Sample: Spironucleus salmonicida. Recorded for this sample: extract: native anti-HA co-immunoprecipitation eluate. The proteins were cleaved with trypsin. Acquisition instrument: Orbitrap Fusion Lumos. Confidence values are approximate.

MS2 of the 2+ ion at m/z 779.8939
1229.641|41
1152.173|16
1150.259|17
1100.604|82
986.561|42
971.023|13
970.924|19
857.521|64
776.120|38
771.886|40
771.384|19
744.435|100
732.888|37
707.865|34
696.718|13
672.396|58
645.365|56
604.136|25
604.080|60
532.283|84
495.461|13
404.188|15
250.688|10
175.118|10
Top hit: GSGQENEIVIKNDR
Estimated confidence: 0.99
Modifications: none
Chemical formula: C63H107N21O25
Precursor mass error: -0.9 ppm
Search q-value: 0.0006
Ion assignments: y(1) = 175.12; y(3) = 404.19; y(4) = 532.28; y(5) = 645.37; y(12)++ = 707.87; y(6) = 744.44; parent-NH3++ = 771.38; y(7) = 857.52; y(8) = 986.56; y(9) = 1100.60; y(10) = 1229.64